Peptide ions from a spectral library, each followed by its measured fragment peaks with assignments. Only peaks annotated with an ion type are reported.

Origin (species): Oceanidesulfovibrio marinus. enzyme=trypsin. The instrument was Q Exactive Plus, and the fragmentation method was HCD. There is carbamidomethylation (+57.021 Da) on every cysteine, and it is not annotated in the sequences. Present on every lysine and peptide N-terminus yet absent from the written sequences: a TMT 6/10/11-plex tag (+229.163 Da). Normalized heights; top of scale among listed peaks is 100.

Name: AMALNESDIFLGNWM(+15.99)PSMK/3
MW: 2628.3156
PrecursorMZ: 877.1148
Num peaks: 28
120.081 18 imm F
159.091 16 imm W
230.170 13 whole tag
233.165 5 int(IF-CO)
244.093 4 int(NE)
261.159 4 int(IF)
301.207 4 b1
334.122 5 int(WM(+15.99))
346.203 6 y4²⁺
358.150 6 int(GNW)
376.275 22 y1
419.721 4 y5²⁺
503.284 9 b3
507.316 7 y2
594.347 9 y3
616.368 14 b4
691.400 100 y4
730.411 10 b5
774.436 11 y5-CH4SO
838.435 13 y5
859.455 6 b6
1024.515 4 y6
1061.513 37 b8
1131.583 6 y8-CH4SO
1174.596 18 b9
1195.579 6 y8
1321.664 10 b10
1434.747 4 b11
Estimated confidence: near certain, 99%

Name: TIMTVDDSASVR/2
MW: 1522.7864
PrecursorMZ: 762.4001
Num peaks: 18
158.092 11 y1-NH3
175.119 62 y1
230.170 60 whole tag
303.222 13 a1
331.217 48 b1
344.192 11 y3-NH3
444.301 34 b2
519.288 100 y5
575.341 27 b3
634.314 49 y6
676.390 15 b4
753.395 36 precursor-H2O²⁺
775.457 13 b5
890.484 30 b6
949.457 16 y9
1005.511 41 b7
1080.498 21 y10
1193.581 18 y11
Estimated confidence: near certain, 99%

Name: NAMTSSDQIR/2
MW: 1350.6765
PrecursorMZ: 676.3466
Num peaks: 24
101.071 8 imm Q
158.092 16 y1-NH3
175.119 83 y1
230.170 54 whole tag
271.176 14 y2-NH3
288.202 8 y2
316.216 7 a1
344.213 35 b1
387.254 10 a2
399.233 6 y3-NH3
415.249 31 b2
416.261 100 y3
546.290 30 b3
647.339 16 b4
667.340 16 precursor-H2O²⁺
667.831 37 precursor-NH3²⁺
705.347 6 y6
734.365 9 b5
806.397 10 y7
821.405 6 b6
936.428 64 b7
1008.478 21 y9
1064.488 26 b8
1177.563 12 b9
Estimated confidence: near certain, 99%

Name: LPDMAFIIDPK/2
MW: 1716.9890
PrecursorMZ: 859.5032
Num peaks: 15
120.081 7 imm F
230.170 25 whole tag
315.258 14 a1
343.253 21 b1
376.275 8 y1
473.328 100 y2
555.332 9 b3
588.354 4 y3
701.442 2 y4
757.407 3 b5
904.480 4 b6
1130.647 2 b8
1245.680 16 b9
1375.740 3 y10
1376.750 4 y10+i
Estimated confidence: near certain, 99%